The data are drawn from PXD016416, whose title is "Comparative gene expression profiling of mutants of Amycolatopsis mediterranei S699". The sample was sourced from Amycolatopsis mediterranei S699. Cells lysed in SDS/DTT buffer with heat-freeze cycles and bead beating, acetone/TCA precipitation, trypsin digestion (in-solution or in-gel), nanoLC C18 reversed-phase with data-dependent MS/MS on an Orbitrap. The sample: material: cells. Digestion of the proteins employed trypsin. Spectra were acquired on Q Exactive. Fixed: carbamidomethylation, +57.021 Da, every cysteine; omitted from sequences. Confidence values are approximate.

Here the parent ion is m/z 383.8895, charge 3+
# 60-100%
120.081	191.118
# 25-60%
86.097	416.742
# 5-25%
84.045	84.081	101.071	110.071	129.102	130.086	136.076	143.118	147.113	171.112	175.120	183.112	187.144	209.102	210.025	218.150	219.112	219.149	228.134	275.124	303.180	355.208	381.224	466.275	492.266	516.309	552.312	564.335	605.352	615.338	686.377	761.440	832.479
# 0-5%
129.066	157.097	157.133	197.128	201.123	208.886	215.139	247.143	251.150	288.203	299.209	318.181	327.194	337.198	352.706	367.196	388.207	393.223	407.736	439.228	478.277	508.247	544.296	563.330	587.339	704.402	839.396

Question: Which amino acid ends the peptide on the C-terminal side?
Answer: K = lysine.

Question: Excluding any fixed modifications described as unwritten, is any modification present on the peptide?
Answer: Modifications to report: none.

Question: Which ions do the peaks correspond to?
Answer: 120.081 -> immonium F; 191.118 -> a2; 416.742 -> y8++; 86.097 -> immonium L/I; 219.112 -> b2; 605.352 -> y5; 761.440 -> y7; 143.118 -> VA-CO internal; 129.102 -> y1-H2O; 832.479 -> y8; 492.266 -> y4; 355.208 -> y3; 228.134 -> VAG internal; 219.149 -> FV-CO internal; 84.081 -> immonium K-NH3; 381.224 -> y7++; 110.071 -> immonium H; 171.112 -> VA internal; 147.113 -> y1; 130.086 -> y1-NH3; 466.275 -> y9++; 218.150 -> y2; 303.180 -> y5++; 101.071 -> AG-CO internal; 209.102 -> HA internal; 275.124 -> HH internal; 247.143 -> FV internal; 251.150 -> LH internal; 388.207 -> LHH internal; 201.123 -> y2-NH3; 157.097 -> GV internal; 337.198 -> y3-H2O; 129.066 -> AG internal; 318.181 -> b3

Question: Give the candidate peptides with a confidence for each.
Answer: AFVAGVLHHAK, near certain